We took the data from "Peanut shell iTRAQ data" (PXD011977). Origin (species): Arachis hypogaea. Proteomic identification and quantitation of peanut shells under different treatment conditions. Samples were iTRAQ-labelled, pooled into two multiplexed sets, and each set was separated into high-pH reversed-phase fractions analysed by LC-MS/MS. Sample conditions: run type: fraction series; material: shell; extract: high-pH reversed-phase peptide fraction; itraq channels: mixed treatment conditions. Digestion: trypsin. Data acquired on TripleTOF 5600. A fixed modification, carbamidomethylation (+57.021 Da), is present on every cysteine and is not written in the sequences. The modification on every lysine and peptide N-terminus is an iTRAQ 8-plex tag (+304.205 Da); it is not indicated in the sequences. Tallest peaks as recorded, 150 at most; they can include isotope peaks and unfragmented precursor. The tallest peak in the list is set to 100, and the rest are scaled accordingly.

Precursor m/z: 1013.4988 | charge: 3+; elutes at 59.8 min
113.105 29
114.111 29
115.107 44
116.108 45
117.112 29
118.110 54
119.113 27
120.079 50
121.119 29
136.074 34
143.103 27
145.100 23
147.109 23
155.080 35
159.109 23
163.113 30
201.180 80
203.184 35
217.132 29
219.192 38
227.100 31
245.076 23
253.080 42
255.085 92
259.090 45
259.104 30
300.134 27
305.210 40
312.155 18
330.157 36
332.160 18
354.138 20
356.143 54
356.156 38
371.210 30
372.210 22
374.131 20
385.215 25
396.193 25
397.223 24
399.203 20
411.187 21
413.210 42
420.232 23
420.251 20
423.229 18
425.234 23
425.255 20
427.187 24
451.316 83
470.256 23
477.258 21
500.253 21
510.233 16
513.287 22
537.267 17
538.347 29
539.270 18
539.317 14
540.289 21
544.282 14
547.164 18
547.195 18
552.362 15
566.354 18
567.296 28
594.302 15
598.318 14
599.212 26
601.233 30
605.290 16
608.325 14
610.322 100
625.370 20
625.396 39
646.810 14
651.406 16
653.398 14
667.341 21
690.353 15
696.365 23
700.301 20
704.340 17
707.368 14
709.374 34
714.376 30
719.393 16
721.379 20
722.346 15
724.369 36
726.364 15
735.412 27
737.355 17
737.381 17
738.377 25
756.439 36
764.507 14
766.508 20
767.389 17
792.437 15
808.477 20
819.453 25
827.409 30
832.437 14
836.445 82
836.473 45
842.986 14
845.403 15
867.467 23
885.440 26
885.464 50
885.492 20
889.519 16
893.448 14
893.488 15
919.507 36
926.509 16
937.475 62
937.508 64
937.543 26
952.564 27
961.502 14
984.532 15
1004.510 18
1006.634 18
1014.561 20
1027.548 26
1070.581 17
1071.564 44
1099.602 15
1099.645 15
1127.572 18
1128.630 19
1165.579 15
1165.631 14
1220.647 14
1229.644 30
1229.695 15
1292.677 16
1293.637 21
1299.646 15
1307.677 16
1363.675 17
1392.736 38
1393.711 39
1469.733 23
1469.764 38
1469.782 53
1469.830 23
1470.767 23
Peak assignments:
  690.353 y5
  827.409 y6 +H
  1027.548 y8 +TV
  1229.644 y10 +TT
  420.232 b1 +D
  477.258 b2 +G
  737.381 b4 +PY
  836.445 b5 +V
  937.508 b6 +T
  1363.675 b10
  136.074 immonium Y
  305.210 cleaved tag
  113.105 tag reporter
  114.111 tag reporter
  115.107 tag reporter
  116.108 tag reporter
  117.112 tag reporter
  118.110 tag reporter
  119.113 tag reporter
  121.119 tag reporter
Rank 1: DGPYVTPEEAVAIYTTTVHWLESR
Confidence: 90%
Could also be: none in contention
Elemental formula: C131[13C]7H208N33[15N]O43
Intensity explained: 17%
Cleavages seen: 10 of 23
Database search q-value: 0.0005
Taxon: Arachis hypogaea
Neutral mass: 3037.475 Da